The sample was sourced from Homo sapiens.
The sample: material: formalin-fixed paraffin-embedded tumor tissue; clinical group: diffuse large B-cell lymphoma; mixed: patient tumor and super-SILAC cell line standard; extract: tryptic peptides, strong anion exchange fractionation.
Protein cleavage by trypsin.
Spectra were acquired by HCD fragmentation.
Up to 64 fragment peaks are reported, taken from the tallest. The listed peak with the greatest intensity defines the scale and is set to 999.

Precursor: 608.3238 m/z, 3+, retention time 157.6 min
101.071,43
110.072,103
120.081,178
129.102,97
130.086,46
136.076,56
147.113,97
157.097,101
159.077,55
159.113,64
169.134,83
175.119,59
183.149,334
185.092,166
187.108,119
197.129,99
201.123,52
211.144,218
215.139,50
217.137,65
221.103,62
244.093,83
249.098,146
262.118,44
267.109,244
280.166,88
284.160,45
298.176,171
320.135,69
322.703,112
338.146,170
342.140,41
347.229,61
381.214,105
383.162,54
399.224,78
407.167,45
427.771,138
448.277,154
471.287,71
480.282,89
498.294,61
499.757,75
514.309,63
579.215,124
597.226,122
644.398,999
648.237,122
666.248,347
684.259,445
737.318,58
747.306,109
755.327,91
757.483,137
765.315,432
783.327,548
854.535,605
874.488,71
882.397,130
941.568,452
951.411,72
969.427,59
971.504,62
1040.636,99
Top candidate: EHASGDSVVSPLPVTTVK
Match confidence: 0.99
PTMs: none
Theoretical neutral mass: 1821.9472 Da
Matched intensity: 85%
Order not fixed by the main ion series: E1-H2, S4-D6, P13-V14, T16-V17
Identified fragments:
  644.398 y6
  854.535 y8
  783.327 b8
  941.568 y9
  684.259 b7
  765.315 b8-H2O
  666.248 b7-H2O
  183.149 PL-CO internal
  267.109 b2
  211.144 PL internal
  298.176 SPL internal
  338.146 b3
  185.092 SP internal
  448.277 y4
  249.098 b2-H2O
  427.771 y8^2
  757.483 y7
  882.397 b9
  579.215 b6-H2O
  597.226 b6
  187.108 SV internal
  322.703 y6^2
  110.072 immonium H
  157.097 SP-CO internal
  1040.636 y10
  197.129 PV internal
  129.102 y1-H2O
  147.113 y1
  755.327 a8
  280.166 SPL-H2O internal
  169.134 PV-CO internal
  399.224 PVTT internal
  951.411 b10-H2O
  471.287 y9^2
  320.135 b3-H2O
  159.113 SV-CO internal
  498.294 PVTTV internal
  347.229 y3
  969.427 b10
  159.077 AS internal
  383.162 b8-H2O^2
  201.123 VT internal
  130.086 y1-NH3
  284.160 VSP internal
  407.167 b4-H2O